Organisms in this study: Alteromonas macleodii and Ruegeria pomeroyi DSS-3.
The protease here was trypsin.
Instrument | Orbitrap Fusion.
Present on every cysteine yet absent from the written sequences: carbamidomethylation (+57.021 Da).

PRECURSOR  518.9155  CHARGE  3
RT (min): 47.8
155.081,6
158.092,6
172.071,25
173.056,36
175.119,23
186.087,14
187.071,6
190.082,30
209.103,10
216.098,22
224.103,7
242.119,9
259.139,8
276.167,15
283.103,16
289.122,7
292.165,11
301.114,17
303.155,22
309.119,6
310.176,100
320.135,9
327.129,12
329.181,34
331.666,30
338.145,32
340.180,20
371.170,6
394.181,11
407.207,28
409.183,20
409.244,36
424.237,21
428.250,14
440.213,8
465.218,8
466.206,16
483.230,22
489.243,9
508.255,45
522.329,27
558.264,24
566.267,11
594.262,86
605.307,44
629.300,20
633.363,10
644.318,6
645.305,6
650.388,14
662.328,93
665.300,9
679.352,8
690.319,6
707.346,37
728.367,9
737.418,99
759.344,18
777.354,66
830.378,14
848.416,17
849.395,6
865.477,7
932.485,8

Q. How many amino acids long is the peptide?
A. Length: 15 residues.

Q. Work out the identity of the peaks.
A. y6 662.328, b6 594.262, y7 777.354, y4 508.255, y5 605.307, b7 707.346, b3 338.145, y6++ 331.666, y3 407.207, y1 175.119, y5++ 303.155, b4 409.183, y7-H2O 759.344, b5 466.206, y2 276.167, int GQ 186.087, y8-H2O 830.378, a6 566.267, int HAGQ 394.181, int HA 209.103, b3-H2O 320.135, a7 679.352, y2-NH3 259.139, b6-NH3++ 289.122, y6-H2O 644.318, int GP 155.081, y6-NH3 645.305, b7-NH3 690.319, y1-NH3 158.092, int AD 187.071

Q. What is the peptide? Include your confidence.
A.
* AEHAGQLADGPTMTR, high
Apparently also in the isolation window: DGQSQLVYK (2+), giving b2 173.056, b3 301.114, y2 310.176, y3 409.244, y4 522.329, y5 650.388, y6 737.418, y7 865.477